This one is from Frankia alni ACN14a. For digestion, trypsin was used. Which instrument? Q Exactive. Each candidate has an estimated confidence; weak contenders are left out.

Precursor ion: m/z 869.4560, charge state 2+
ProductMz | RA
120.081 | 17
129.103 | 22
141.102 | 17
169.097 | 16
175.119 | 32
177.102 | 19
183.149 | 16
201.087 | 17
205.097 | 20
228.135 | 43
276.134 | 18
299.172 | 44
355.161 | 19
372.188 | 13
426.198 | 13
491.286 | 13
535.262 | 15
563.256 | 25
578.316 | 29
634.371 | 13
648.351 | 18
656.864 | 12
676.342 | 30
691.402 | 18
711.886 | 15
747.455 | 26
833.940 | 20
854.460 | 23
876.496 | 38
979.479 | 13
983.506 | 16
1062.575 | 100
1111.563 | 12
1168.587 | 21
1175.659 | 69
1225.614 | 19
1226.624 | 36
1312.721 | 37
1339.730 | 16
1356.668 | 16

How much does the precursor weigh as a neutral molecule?
1736.897 Da. Working: subtract the proton mass 1.00728 from the m/z, then multiply by 2.

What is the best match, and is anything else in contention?
* APEQHLWELQFIAR [99%]

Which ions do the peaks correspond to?
175.119: y1; 634.371: y5; 747.455: y6; 876.496: y7; 1062.575: y8; 1175.659: y9; 1312.721: y10; 656.864: y10^2; 833.940: y13^2; 169.097: b2; 426.198: b4; 563.256: b5; 676.342: b6; 648.351: y10-NH3^2; 711.886: y11-H2O^2; 141.102: a2; 535.262: a5; 276.134: QF internal; 355.161: PEQ internal; 120.081: imm F

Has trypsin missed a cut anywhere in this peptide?
None present.

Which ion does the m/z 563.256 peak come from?
Assignment for m/z 563.256: b5, i.e. the first 5 residues (APEQH), charge 1+.

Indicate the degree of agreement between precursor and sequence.
The m/z calculates to 869.4572, so the error is -1.4 ppm.